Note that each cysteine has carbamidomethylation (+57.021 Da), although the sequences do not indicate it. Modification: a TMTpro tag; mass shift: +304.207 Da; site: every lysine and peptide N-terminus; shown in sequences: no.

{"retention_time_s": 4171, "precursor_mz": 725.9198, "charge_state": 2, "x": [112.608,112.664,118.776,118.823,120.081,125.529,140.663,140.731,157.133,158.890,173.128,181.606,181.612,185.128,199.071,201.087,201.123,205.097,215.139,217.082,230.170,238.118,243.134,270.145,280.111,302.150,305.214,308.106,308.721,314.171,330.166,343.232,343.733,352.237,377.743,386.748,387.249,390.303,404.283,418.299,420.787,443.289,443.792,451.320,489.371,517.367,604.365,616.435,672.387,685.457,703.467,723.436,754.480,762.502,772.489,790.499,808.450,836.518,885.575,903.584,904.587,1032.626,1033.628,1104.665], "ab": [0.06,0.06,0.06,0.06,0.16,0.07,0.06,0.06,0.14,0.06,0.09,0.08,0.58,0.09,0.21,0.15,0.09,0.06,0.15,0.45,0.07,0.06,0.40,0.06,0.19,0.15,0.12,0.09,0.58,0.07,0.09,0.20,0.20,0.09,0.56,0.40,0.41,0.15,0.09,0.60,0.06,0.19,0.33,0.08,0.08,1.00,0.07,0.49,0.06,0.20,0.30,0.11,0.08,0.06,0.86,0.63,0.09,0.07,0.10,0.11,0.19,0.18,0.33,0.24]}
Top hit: LVVSSLEALES (0.99)
Matched intensity: 42%; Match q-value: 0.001; Protein match: E3 ubiquitin-protein ligase UBR4 (UBR4, Q5T4S7); Observed mass: 1449.825 Da; Termini: one end was not made by the enzyme; Order not fixed by the main ion series: A8-S11
Peak assignments:
217.082: y2-H2O
305.214: cleaved tag
314.171: internal-LEA
330.166: y3-H2O
390.303: a1
418.299: b1
489.371: a2
517.367: b2
616.435: b3
685.457: b4-H2O
703.467: b4
762.502: a5
772.489: b5-H2O
790.499: b5
885.575: b6-H2O
903.584: b6
1032.626: b7

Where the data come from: The sample was prepared from Homo sapiens. The proteins had been digested by trypsin. Setup: Orbitrap Eclipse, HCD.